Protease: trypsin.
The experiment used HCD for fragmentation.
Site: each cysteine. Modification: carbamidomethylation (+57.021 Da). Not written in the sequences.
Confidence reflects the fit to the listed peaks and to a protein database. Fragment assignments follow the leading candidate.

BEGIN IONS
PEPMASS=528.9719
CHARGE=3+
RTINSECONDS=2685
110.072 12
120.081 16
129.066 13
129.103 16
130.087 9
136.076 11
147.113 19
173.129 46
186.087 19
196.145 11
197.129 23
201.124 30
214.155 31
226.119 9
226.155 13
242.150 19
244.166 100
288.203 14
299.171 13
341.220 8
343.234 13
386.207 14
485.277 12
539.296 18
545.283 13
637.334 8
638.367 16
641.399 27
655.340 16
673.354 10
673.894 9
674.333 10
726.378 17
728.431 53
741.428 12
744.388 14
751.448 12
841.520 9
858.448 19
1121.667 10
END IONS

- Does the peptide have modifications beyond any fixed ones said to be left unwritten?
  None to report.

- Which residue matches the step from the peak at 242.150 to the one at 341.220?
  Subtraction gives 99.070, which matches the residue mass of valine (V) (99.068).

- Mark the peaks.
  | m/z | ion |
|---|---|
| 244.166 | y2 |
| 728.431 | y7 |
| 173.129 | LS-CO internal |
| 214.155 | a2 |
| 201.124 | LS internal |
| 641.399 | y6 |
| 197.129 | VP internal |
| 242.150 | b2 |
| 186.087 | GQ internal |
| 147.113 | y1 |
| 726.378 | b8-H2O |
| 655.340 | b7-H2O |
| 129.103 | y1-H2O |
| 386.207 | SLGQ internal |
| 744.388 | b8 |
| 343.234 | y3 |
| 129.066 | GA internal |
| 299.171 | LGQ internal |
| 226.155 | y2-H2O |
| 673.354 | b7 |
| 130.087 | y1-NH3 |
| 841.520 | y8 |
| 341.220 | b3 |

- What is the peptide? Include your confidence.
  - QIVSSTGALSLGQVPK (confident)

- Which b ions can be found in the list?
  b2, b3, b7 and b8.

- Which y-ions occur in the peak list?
  y1, y2, y3, y6, y7 and y8.